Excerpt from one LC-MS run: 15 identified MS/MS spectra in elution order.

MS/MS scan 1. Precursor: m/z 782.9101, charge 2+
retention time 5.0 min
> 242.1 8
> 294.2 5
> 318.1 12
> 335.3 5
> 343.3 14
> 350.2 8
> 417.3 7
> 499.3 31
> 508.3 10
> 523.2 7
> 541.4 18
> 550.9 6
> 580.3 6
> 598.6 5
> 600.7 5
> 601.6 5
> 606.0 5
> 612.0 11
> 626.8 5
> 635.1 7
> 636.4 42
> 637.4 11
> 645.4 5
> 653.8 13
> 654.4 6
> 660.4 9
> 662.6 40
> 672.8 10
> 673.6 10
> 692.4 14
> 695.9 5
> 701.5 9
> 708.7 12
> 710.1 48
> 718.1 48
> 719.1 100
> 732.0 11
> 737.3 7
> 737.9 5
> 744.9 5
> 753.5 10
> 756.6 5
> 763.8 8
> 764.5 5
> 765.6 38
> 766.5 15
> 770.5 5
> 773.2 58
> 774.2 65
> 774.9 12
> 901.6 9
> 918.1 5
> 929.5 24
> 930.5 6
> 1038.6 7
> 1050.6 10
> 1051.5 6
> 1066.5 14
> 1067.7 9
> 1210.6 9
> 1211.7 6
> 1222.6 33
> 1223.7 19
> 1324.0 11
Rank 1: LQLC[Carbamidomethyl]NYHHRPVK
Estimated confidence: near certain
Alternatives: none
Mods: carbamidomethylation on C4 | Elemental formula: C69H109N23O17S | Share of listed intensity explained: 44% | Organism: Trypanosoma brucei | Residues whose order the peaks leave open: L1-Q2, N5-H7
Interpreted peaks: 242.1 b2+; 343.3 y3+; 499.3 y4+; 606.0 y9++; 612.0 b9++; 636.4 y5+; 637.4 y5+ isotope; 660.4 b10++; 662.6 y10++; 710.1 b11++; 756.6 y6-NH3+; 774.2 parent-H2O++; 929.5 b7+; 930.5 b7+ isotope; 1038.6 a8+; 1050.6 y8+; 1051.5 y8+ isotope; 1066.5 b8+; 1067.7 b8+ isotope; 1210.6 y9+; 1211.7 y9+ isotope; 1222.6 b9+; 1223.7 b9+ isotope

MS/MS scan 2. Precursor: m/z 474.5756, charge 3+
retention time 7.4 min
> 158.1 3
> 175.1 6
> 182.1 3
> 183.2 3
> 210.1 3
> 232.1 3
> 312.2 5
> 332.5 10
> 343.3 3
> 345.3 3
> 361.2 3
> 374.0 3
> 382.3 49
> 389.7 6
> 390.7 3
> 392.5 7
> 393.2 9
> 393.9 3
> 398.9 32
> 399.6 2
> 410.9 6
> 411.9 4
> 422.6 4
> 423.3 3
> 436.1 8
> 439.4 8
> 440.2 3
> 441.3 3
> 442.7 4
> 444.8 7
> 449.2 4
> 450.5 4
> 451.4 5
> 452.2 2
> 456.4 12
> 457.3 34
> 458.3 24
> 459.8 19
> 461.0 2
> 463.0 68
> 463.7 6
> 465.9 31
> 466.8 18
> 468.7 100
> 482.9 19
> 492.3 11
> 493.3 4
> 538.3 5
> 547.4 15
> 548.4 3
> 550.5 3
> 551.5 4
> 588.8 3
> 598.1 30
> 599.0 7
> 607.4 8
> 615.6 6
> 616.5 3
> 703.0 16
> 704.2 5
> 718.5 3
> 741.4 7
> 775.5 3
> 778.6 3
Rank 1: QVTESVDLTHHR
Estimated confidence: near certain
Alternatives: none
Mods: none | Elemental formula: C59H96N20O21 | Share of listed intensity explained: 33% | Organism: Trypanosoma brucei | Residues whose order the peaks leave open: Q1-V2, S5-V6, L8-T9
Interpreted peaks: 175.1 y1+; 332.5 y5++; 389.7 y6++; 393.2 y10-H2O+++ or y10-NH3+++; 398.9 y10+++; 449.2 y3+; 468.7 parent-H2O+++; 482.9 y8++; 547.4 y9++; 598.1 y10++

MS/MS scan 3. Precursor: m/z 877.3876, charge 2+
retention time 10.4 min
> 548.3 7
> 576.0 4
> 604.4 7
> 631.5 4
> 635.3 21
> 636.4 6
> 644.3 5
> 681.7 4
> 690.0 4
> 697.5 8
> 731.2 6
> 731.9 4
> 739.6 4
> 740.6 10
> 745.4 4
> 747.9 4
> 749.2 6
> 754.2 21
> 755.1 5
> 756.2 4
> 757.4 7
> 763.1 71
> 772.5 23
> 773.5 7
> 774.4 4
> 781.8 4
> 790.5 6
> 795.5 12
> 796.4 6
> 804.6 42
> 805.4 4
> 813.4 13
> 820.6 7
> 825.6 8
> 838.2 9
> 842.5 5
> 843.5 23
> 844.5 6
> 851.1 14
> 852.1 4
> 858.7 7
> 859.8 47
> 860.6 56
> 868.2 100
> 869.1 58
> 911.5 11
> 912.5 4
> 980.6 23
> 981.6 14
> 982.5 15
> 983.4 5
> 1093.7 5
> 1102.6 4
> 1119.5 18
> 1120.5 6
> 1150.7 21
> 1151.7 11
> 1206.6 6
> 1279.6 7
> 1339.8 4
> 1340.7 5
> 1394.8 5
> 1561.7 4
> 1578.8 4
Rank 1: NDMNEGLHAHSSWQK
Estimated confidence: near certain
Alternatives: none
Mods: none | Elemental formula: C73H108N24O25S | Share of listed intensity explained: 62% | Organism: Trypanosoma brucei | Residues whose order the peaks leave open: N4-E5, S12-W13
Interpreted peaks: 548.3 y4+; 576.0 y10++; 604.4 b5+; 635.3 y5+; 636.4 y5+ isotope; 644.3 b6-NH3+; 697.5 y12++; 740.6 b13++; 754.2 y13-H2O++; 757.4 b7-NH3+; 763.1 y13++; 772.5 y6+; 773.5 y6+ isotope; 795.5 b14-H2O++; 804.6 b14++; 820.6 y14++; 843.5 y7+; 844.5 y7+ isotope; 868.2 parent-H2O++; 911.5 b8+; 912.5 b8+ isotope; 980.6 y8+; 981.6 y8+ isotope; 982.5 b9+; 983.4 b9+ isotope; 1093.7 y9+; 1102.6 b10-NH3+; 1119.5 b10+; 1120.5 b10+ isotope; 1150.7 y10+; 1151.7 y10+ isotope; 1206.6 b11+

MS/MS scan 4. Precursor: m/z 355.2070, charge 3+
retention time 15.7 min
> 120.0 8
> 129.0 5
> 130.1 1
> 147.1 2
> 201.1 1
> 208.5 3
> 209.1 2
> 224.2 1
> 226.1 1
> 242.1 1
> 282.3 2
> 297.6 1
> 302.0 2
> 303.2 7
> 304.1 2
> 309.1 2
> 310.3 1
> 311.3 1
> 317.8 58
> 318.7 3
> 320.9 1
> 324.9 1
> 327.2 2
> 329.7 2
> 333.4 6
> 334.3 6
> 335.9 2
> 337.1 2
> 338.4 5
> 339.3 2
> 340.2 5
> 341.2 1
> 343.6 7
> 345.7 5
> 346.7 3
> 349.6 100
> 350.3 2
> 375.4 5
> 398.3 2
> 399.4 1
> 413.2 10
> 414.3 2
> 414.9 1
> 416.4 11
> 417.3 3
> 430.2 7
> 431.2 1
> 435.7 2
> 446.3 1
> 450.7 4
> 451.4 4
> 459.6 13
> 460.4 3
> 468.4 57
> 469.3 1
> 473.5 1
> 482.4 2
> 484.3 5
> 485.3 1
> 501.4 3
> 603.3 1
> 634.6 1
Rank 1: KWDAFLRK
Estimated confidence: near certain
Alternatives: none
Mods: none | Elemental formula: C51H78N14O11 | Share of listed intensity explained: 72% | Organism: Trypanosoma brucei | Residues whose order the peaks leave open: none
Interpreted peaks: 120.0 imm F; 147.1 y1+; 303.2 y2+; 317.8 y5++; 349.6 parent-H2O+++; 375.4 y6++; 413.2 b3-NH3+; 414.3 b3-NH3+ isotope; 416.4 y3+; 417.3 y3+ isotope; 430.2 b3+; 431.2 b3+ isotope; 459.6 b7++ or y7-H2O++; 468.4 y7++; 501.4 b4+

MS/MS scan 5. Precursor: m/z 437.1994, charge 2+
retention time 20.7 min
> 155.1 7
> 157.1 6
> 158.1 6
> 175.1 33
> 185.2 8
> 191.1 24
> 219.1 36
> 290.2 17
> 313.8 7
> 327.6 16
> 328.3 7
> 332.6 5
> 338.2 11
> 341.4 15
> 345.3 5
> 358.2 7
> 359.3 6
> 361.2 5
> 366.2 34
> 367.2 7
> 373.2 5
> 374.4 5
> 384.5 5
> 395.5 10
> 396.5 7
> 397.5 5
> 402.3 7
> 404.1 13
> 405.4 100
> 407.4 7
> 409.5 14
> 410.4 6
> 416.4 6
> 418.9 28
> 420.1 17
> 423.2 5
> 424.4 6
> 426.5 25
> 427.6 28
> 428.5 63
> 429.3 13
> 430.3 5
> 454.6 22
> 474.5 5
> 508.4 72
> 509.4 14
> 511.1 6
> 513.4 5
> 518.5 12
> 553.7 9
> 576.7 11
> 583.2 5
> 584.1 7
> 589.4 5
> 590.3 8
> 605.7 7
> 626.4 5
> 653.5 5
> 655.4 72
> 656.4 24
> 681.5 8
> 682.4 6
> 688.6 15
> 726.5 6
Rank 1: M[Oxidation]AFAFDR
Estimated confidence: very likely
Alternatives: none
Mods: oxidation on M1 | Elemental formula: C39H56N10O11S | Share of listed intensity explained: 44% | Organism: Trypanosoma brucei | Residues whose order the peaks leave open: A4-F5
Interpreted peaks: 157.1 y1-H2O+; 158.1 y1-NH3+; 175.1 y1+; 191.1 a2+; 219.1 b2+; 290.2 y2+; 338.2 a3+; 366.2 b3+; 367.2 b3+ isotope; 428.5 parent-H2O++; 508.4 y4+; 509.4 y4+ isotope; 655.4 y5+; 656.4 y5+ isotope; 726.5 y6+

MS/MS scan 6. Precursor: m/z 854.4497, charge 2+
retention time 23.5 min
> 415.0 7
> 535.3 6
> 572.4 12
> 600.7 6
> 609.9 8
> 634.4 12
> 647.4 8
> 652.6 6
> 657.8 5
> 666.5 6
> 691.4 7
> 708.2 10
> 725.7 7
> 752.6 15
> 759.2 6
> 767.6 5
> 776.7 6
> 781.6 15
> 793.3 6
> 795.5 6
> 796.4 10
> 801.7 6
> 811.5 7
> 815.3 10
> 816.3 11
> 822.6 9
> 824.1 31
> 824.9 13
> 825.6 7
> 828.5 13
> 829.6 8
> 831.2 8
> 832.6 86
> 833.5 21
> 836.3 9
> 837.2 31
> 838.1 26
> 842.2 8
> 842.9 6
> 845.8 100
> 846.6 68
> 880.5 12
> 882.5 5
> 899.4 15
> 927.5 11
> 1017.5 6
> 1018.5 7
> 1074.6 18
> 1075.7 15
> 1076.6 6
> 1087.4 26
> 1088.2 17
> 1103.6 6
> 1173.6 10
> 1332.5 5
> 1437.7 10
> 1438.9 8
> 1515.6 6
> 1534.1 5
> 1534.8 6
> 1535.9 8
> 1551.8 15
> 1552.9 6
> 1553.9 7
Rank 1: RNYTVGHVFSGLTTR
Estimated confidence: near certain
Alternatives: none
Mods: none | Elemental formula: C75H118N24O22 | Share of listed intensity explained: 32% | Organism: Trypanosoma brucei | Residues whose order the peaks leave open: Y3-T4, V5-G6, F9-G11, L12-R15
Interpreted peaks: 535.3 b4+; 609.9 b11++; 634.4 b5+ or y6+; 691.4 b6+; 776.7 y14++; 781.6 y7+; 811.5 b7-NH3+; 828.5 b7+; 829.6 b7+ isotope; 845.8 parent-H2O++; 880.5 y8+; 927.5 b8+; 1017.5 y9+; 1074.6 y10+ or b9+; 1173.6 y11+; 1437.7 y13+; 1438.9 y13+ isotope; 1534.8 y14-NH3+; 1551.8 y14+; 1552.9 y14+ isotope

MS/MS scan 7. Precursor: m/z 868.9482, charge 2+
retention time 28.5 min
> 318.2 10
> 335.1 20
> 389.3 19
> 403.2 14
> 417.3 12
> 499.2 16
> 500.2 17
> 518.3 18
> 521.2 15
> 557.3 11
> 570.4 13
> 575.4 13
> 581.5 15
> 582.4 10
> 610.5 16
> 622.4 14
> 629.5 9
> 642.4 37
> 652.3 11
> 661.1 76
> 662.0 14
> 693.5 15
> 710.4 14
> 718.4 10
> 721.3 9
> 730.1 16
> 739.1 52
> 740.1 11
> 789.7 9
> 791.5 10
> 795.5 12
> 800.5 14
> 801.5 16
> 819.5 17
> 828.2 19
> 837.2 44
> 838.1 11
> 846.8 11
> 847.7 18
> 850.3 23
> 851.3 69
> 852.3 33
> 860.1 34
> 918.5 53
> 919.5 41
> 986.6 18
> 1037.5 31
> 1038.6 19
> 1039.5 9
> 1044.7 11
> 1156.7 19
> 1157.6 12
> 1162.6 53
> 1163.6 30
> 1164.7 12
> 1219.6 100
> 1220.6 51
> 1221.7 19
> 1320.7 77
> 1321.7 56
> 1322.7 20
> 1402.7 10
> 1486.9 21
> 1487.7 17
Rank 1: FIGVTGPM[Oxidation]PQATSVSTK
Estimated confidence: near certain
Alternatives: none
Mods: oxidation on M8 | Elemental formula: C76H125N19O25S | Share of listed intensity explained: 55% | Organism: Trypanosoma brucei | Residues whose order the peaks leave open: P7-M8, P9-Q10, S13-V14, S15-K17
Interpreted peaks: 318.2 b3+; 335.1 y3+; 389.3 a4+; 417.3 b4+; 500.2 b5-H2O+; 518.3 b5+; 521.2 y5+; 557.3 b6-H2O+; 575.4 b6+; 610.5 y12++; 622.4 y6+; 661.1 y13++; 693.5 y7+; 710.4 y14++; 739.1 y15++; 791.5 a8+; 795.5 y16++; 801.5 b8-H2O+; 819.5 b8+; 860.1 parent-H2O++; 918.5 y9+; 1162.6 y11+; 1163.6 y11+ isotope; 1219.6 y12+; 1220.6 y12+ isotope; 1320.7 y13+; 1321.7 y13+ isotope; 1402.7 b14+

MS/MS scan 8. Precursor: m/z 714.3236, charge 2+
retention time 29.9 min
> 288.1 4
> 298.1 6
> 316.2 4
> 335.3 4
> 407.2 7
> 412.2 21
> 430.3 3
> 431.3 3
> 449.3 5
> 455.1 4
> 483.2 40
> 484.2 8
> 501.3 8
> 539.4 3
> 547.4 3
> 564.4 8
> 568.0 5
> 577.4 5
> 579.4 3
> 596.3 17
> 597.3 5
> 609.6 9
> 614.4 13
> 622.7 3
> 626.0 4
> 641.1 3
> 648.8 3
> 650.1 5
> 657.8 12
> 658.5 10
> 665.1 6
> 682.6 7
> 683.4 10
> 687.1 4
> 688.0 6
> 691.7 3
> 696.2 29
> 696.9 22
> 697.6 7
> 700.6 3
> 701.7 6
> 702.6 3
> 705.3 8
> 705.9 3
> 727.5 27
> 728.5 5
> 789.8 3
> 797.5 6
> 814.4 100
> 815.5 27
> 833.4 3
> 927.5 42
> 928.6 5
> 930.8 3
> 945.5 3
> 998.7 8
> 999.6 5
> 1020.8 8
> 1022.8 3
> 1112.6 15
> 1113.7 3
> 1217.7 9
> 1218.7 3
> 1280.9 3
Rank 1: EWNALSYDNSTK
Estimated confidence: near certain
Alternatives: none
Mods: none | Elemental formula: C62H90N16O23 | Share of listed intensity explained: 64% | Organism: Trypanosoma brucei | Residues whose order the peaks leave open: S10-K12
Interpreted peaks: 298.1 b2-H2O+; 316.2 b2+; 335.3 y3+; 412.2 b3-H2O+; 430.3 b3+; 449.3 y4+; 483.2 b4-H2O+; 501.3 b4+; 547.4 y5-NH3+; 564.4 y5+; 596.3 b5-H2O+; 614.4 b5+; 650.1 y11++; 683.4 b6-H2O+; 705.3 parent-H2O++; 727.5 y6+; 728.5 y6+ isotope; 797.5 y7-NH3+; 814.4 y7+; 815.5 y7+ isotope; 927.5 y8+; 928.6 y8+ isotope; 998.7 y9+; 999.6 y9+ isotope; 1112.6 y10+; 1113.7 y10+ isotope

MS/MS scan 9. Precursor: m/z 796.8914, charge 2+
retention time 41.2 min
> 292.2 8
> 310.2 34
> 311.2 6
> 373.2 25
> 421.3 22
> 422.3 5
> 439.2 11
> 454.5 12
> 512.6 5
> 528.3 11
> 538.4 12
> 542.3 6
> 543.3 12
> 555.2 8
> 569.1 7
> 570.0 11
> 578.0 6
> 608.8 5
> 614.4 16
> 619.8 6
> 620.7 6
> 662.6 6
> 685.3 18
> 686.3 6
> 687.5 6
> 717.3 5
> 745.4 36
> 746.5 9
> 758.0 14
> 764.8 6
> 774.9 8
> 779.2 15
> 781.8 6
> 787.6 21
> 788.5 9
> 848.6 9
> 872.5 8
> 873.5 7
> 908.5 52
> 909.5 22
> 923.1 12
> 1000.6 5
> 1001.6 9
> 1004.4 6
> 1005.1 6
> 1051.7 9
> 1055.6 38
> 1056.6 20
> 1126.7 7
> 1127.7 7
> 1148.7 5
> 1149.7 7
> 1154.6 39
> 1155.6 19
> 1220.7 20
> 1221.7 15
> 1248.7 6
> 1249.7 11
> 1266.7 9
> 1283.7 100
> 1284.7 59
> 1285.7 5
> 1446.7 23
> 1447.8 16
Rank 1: RTDAVAMYFVEYK
Estimated confidence: near certain
Alternatives: none
Mods: none | Elemental formula: C73H109N17O21S | Share of listed intensity explained: 71% | Organism: Trypanosoma brucei | Residues whose order the peaks leave open: R1-D3
Interpreted peaks: 292.2 y2-H2O+; 310.2 y2+; 373.2 b3+; 421.3 y3-H2O+; 439.2 y3+; 528.3 b9++; 538.4 y4+; 543.3 b5+; 614.4 b6+; 685.3 y5+; 686.3 y5+ isotope; 717.3 a7+; 745.4 b7+; 746.5 b7+ isotope; 848.6 y6+; 908.5 b8+; 909.5 b8+ isotope; 1055.6 b9+; 1056.6 b9+ isotope; 1126.7 a10+; 1149.7 y9+; 1154.6 b10+; 1155.6 b10+ isotope; 1220.7 y10+; 1221.7 y10+ isotope; 1283.7 b11+; 1284.7 b11+ isotope; 1446.7 b12+; 1447.8 b12+ isotope

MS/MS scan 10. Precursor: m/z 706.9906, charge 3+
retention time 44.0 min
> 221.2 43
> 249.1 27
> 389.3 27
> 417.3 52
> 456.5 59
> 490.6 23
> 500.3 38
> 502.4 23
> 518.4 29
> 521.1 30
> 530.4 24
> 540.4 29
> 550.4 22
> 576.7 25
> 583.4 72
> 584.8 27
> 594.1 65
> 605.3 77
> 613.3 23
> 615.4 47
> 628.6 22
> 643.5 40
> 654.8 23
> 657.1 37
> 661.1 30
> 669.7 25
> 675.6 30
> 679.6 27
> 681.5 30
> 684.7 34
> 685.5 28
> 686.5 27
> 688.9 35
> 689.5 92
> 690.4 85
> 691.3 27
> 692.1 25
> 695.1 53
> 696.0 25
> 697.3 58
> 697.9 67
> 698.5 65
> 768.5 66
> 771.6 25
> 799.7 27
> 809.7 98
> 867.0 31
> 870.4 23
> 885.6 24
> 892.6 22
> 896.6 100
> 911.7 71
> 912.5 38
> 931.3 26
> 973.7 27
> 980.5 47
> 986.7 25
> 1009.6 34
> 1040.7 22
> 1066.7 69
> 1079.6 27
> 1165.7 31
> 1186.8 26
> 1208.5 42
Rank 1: SSADC[Carbamidomethyl]EDGSAVEPAQLLVDR
Estimated confidence: very likely
Alternatives: none
Mods: carbamidomethylation on C5 | Elemental formula: C85H139N25O36S | Share of listed intensity explained: 23% | Organism: Trypanosoma brucei | Residues whose order the peaks leave open: S1-A10, P13-A14, V18-R20
Interpreted peaks: 389.3 y3+; 456.5 y8++; 502.4 y4+; 521.1 b5+ or y9++; 540.4 b11++; 615.4 y5+; 688.9 b14++; 809.7 b16++; 911.7 y8+; 912.5 y8+ isotope; 980.5 b10+; 1040.7 y9+; 1079.6 b11+; 1208.5 b12+

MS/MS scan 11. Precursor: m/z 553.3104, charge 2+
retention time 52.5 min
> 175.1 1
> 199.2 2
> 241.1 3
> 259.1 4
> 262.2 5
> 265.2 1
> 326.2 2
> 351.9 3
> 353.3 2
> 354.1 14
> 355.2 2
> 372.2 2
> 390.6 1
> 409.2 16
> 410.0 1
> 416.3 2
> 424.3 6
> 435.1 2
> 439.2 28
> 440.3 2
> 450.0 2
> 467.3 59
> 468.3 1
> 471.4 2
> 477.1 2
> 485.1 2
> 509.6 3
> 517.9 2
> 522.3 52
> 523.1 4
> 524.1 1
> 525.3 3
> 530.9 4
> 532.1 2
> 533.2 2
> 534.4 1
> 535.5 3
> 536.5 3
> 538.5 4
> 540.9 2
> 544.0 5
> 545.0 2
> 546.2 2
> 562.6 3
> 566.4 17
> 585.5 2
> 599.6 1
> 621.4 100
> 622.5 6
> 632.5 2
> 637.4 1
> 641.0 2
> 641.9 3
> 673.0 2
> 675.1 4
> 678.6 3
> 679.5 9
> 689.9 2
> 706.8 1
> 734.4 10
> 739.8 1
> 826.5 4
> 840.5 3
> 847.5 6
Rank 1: EELIVLFDK
Estimated confidence: near certain
Alternatives: none
Mods: none | Elemental formula: C52H84N10O16 | Share of listed intensity explained: 72% | Organism: Trypanosoma brucei | Residues whose order the peaks leave open: D8-K9
Interpreted peaks: 241.1 b2-H2O+; 259.1 b2+; 262.2 y2+; 354.1 b3-H2O+; 372.2 b3+; 409.2 y3+; 410.0 y3+ isotope; 424.3 y7++; 467.3 b4-H2O+; 468.3 b4-H2O+ isotope; 485.1 b4+; 522.3 y4+; 523.1 y4+ isotope; 566.4 b5-H2O+; 621.4 y5+; 622.5 y5+ isotope; 679.5 b6-H2O+; 734.4 y6+; 826.5 b7-H2O+; 847.5 y7+

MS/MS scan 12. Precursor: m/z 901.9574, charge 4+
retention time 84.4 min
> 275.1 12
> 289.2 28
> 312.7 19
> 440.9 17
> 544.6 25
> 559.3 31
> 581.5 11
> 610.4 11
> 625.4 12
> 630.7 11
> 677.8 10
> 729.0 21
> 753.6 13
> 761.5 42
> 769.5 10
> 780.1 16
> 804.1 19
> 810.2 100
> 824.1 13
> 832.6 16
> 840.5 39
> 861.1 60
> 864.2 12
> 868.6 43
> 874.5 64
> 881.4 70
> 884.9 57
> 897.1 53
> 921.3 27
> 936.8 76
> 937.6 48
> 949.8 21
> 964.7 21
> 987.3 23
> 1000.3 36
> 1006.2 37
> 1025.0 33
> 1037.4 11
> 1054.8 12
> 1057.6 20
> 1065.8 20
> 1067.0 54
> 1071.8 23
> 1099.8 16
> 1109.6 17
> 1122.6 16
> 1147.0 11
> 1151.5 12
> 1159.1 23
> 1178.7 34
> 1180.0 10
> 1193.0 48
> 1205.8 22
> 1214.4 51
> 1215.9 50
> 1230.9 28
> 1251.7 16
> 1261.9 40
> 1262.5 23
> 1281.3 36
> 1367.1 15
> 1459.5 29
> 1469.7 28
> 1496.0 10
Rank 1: VVLEGDPLIELPVTGAEGDPFVHC[Carbamidomethyl]GEILLMDNR
Estimated confidence: very likely
Alternatives: none
Mods: carbamidomethylation on C24 | Elemental formula: C159H254N40O51S2 | Share of listed intensity explained: 27% | Organism: Trypanosoma brucei | Residues whose order the peaks leave open: V1-L11, P12-G15, A16-F21, V22-H23, C24-E26, L28-D31, N32-R33
Interpreted peaks: 289.2 y2+; 729.0 y12++; 761.5 y6+; 810.2 y22+++; 874.5 y7+; 936.8 y16++ or b9+; 1037.4 y18++; 1065.8 y19++ or b10+; 1178.7 b11+; 1193.0 b23++; 1214.4 y22++

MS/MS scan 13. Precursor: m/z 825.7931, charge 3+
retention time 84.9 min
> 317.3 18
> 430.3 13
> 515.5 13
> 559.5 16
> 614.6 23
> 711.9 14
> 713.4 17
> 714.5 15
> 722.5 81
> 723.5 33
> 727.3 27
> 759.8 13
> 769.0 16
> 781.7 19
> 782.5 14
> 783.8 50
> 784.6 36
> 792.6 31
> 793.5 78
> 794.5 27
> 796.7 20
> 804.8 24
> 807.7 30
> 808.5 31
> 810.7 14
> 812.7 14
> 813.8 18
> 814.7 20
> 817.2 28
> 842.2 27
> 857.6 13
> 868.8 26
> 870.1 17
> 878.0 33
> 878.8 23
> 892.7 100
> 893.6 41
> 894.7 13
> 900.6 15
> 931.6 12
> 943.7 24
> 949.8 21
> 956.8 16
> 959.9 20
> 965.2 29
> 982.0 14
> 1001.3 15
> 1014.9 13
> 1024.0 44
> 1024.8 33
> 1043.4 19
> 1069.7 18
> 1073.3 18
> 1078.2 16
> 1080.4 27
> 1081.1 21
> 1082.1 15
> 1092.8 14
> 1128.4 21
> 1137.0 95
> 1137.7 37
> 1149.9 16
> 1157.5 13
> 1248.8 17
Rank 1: SLLNSVKDPLC[Carbamidomethyl]VGSLVAYELLGK
Estimated confidence: very likely
Alternatives: none
Mods: carbamidomethylation on C11 | Elemental formula: C111H187N27O34S | Share of listed intensity explained: 49% | Organism: Trypanosoma brucei | Residues whose order the peaks leave open: S1-S5, K7-D8, P9-C11, S14-L15, G22-K23
Interpreted peaks: 317.3 y3+; 430.3 y4+; 515.5 b5+; 559.5 y5+; 614.6 b6+ or b11++; 722.5 y6+; 723.5 y6+ isotope; 783.8 b15-H2O++; 792.6 b15++; 793.5 y7+; 794.5 y7+ isotope; 842.2 b16++; 857.6 b8+; 868.8 b17-H2O++; 892.7 y8+; 893.6 y8+ isotope; 931.6 y17++; 1024.0 b19++; 1080.4 b20++; 1092.8 y10+; 1137.0 b21++; 1149.9 y11+; 1248.8 y12+

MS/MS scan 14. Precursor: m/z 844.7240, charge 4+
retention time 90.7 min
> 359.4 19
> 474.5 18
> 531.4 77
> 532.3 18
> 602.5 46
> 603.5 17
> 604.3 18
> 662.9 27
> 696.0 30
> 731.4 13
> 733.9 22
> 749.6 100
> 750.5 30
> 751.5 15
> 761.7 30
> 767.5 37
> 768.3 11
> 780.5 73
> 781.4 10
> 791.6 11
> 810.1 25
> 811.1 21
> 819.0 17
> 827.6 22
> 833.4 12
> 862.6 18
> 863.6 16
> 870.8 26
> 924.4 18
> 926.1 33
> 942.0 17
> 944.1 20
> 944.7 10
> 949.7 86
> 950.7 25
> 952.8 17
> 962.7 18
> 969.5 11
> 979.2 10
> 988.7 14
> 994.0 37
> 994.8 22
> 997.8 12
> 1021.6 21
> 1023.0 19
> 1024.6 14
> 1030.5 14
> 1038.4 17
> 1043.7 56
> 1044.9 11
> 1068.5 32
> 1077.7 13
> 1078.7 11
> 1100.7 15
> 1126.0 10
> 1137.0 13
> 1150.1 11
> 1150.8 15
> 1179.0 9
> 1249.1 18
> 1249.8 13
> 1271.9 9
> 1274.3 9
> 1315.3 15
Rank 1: LLARPETSLKYPGLAEFVVLTGASLFAGDALR
Estimated confidence: very likely
Alternatives: none
Mods: none | Elemental formula: C156H251N39O44 | Share of listed intensity explained: 46% | Organism: Trypanosoma brucei | Residues whose order the peaks leave open: L1-E16, V19-T21, A30-R32
Interpreted peaks: 359.4 y3+; 474.5 y4+; 531.4 y5+; 532.3 y5+ isotope; 602.5 y6+; 603.5 y6+ isotope; 696.0 y14++ or b19+++; 731.4 y7-H2O+; 749.6 y7+; 750.5 y7+ isotope; 767.5 b21+++; 810.1 y16-H2O++ or b23+++; 819.0 y16++; 862.6 y8+; 870.8 b16++; 944.1 b17++; 949.7 y9+; 950.7 y9+ isotope; 994.0 b18++; 1077.7 y11+; 1179.0 b22++

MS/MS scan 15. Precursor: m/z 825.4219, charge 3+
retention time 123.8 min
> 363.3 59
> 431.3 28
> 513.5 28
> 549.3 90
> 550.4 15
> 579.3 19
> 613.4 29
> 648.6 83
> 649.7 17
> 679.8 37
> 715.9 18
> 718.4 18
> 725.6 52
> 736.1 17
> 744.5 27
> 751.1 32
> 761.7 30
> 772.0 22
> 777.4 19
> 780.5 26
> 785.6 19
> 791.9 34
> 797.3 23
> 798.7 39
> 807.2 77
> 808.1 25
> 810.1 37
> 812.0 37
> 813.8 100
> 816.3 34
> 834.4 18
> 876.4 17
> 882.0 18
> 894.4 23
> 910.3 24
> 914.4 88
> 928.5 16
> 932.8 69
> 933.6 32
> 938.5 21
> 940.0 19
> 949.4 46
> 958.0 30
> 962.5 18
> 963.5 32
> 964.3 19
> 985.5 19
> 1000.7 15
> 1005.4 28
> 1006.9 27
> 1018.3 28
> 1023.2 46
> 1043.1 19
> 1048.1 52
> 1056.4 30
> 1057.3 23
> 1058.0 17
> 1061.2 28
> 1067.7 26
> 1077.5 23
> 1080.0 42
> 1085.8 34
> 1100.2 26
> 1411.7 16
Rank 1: DAMLFFNVFESQLGNIVSVSTR
Estimated confidence: very likely
Alternatives: none
Mods: none | Elemental formula: C111H172N28O34S | Share of listed intensity explained: 27% | Organism: Trypanosoma brucei | Residues whose order the peaks leave open: D1-L4, N7-F9, E10-L13, G14-N15, S18-S20, T21-R22
Interpreted peaks: 431.3 b4+; 648.6 y6+; 649.7 y6+ isotope; 725.6 b6+; 761.7 y7+; 772.0 b13++; 914.4 b16++; 932.8 y9+; 949.4 y17++; 963.5 b17++; 1067.7 b9-H2O+; 1085.8 b9+; 1100.2 b20++

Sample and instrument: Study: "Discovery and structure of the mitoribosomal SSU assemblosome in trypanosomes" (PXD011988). The sample was prepared from Trypanosoma brucei brucei TREU927. Affinity-purified small subunit assembly intermediate of the Trypanosoma brucei mitochondrial ribosome was analysed by LC-MS/MS to inventory mitoribosomal proteins and maturation factors. The inventory supported a cryo-EM structure. No comparison groups are designed. The sample was digested using trypsin. What were the spectra measured on? LTQ Orbitrap Elite. Fragments were measured at unit resolution, so match them within 0.5 m/z.